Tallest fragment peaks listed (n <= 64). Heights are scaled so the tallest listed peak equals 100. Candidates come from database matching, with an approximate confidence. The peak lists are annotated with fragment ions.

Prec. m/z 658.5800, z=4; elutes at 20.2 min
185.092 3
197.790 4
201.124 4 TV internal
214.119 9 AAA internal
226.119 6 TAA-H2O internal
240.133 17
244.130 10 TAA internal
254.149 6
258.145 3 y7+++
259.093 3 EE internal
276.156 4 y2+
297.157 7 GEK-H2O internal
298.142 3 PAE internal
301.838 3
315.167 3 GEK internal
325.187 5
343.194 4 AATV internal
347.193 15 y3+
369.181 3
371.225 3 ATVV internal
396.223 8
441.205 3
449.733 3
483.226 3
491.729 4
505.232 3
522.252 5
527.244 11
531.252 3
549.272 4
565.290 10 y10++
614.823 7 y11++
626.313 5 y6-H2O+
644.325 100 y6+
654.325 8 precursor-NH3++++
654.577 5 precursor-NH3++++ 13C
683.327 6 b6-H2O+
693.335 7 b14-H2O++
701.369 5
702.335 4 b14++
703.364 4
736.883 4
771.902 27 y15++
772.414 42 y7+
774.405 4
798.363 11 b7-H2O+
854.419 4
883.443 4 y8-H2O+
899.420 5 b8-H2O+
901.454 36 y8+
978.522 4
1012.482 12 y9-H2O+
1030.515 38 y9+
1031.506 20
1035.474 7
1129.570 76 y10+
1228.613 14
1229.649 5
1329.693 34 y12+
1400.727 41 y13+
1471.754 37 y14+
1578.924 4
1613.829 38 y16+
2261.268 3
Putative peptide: EGEKKEDTTAAAATVVEEKPAEAEK, 0.98
Calculated monoisotopic mass: 2630.2923 Da
Source protein: Calpain catalytic domain-containing protein (SMACR_04079, A0A8S8ZMG9)
Residues: 774-798
Protein's organism: Sordaria macrospora
Observed mass: 2630.291 Da
Residues whose order the peaks leave open: E1-T9, P20-E22, E24-K25

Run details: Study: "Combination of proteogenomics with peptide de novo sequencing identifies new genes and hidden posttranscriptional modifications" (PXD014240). The sample analysed here came from Sordaria macrospora. Sample details: strain: R19027 (wild type); genotype: wild type; genome: PRJNA391581; material: mycelium; time: 7 days; medium: BMM liquid medium; method: trypsin digestion, pH 8. enzyme=trypsin.